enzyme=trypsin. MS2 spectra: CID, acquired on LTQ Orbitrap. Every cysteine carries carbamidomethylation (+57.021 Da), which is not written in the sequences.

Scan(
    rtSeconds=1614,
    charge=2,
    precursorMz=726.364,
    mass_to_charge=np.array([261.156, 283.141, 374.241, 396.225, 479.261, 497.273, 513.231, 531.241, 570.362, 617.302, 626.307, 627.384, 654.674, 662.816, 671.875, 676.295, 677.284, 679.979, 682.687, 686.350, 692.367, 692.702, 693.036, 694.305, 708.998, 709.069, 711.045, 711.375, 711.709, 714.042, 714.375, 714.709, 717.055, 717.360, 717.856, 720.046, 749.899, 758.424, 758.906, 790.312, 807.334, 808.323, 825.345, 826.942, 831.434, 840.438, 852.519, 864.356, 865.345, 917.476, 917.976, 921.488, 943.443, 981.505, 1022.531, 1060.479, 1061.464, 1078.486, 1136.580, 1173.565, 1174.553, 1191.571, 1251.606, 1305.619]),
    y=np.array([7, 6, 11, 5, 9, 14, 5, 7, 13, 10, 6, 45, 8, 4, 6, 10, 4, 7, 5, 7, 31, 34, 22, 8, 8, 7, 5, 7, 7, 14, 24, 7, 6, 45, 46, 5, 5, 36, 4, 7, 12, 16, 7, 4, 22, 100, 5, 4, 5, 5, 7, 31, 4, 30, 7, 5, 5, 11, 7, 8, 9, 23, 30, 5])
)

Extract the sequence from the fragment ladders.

The 2+ precursor ion, m/z 726.364, has neutral mass 1450.713 Da.

y series, C-terminal end first, starting from the mass of water plus a proton (19.018):
y2 261.156: +242.138 = perhaps E + L/I, or K + N (order unknown)
y3 374.241: +113.085 = L/I
y5 570.362: +196.121 = perhaps P + V (order unknown)
y6 627.384: +57.022 = G
y7 758.424: +131.040 = M
y8 921.488: +163.064 = Y
y9 1022.531: +101.043 = T
y10 1136.580: +114.049 = N
y11 1251.606: +115.026 = D
Remaining mass between the last y ion and MH+: 200.11 = perhaps L/I + S, or T + V (order unknown)

b ions: N-terminus first, starting mass one proton (1.007):
b? 531.241: +530.234 = a gap that this step does not resolve
b? 694.305: +163.064 = Y
b? 825.345: +131.040 = M
b? 1078.486: +253.141 = perhaps P + R (order unknown)
b? 1191.571: +113.085 = L/I
b? 1305.619: +114.048 = N
MH+ less water exceeds the last b ion by 128.09, corresponding to K

These steps get as far as [gap 200.11]DNTYMG[gap 196.121]LNK, leaving the gaps open. Each L may be isoleucine.

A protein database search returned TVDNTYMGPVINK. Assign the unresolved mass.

200.11 = TV (calculated 200.116)
196.121 = PV (calculated 196.121)
The whole peptide comes to 1450.713 Da, against 1450.713 measured.

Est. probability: 0.99
Assigned peaks: y2 261.156, y3 374.241, b5-H2O 513.231, b5 531.241, y5 570.362, y11-H2O^2 617.302, y11^2 626.307, y6 627.384, b6-H2O 676.295, b6-NH3 677.284, b6 694.305, precursor-H2O^2 717.360, precursor-NH3^2 717.856, y7 758.424, b7-H2O 807.334, b7-NH3 808.323, b7 825.345, b8-H2O 864.356, b8-NH3 865.345, y8 921.488, y9 1022.531, b10-H2O 1060.479, b10-NH3 1061.464, b10 1078.486, y10 1136.580, b11-H2O 1173.565, b11-NH3 1174.553, b11 1191.571, y11 1251.606, b12 1305.619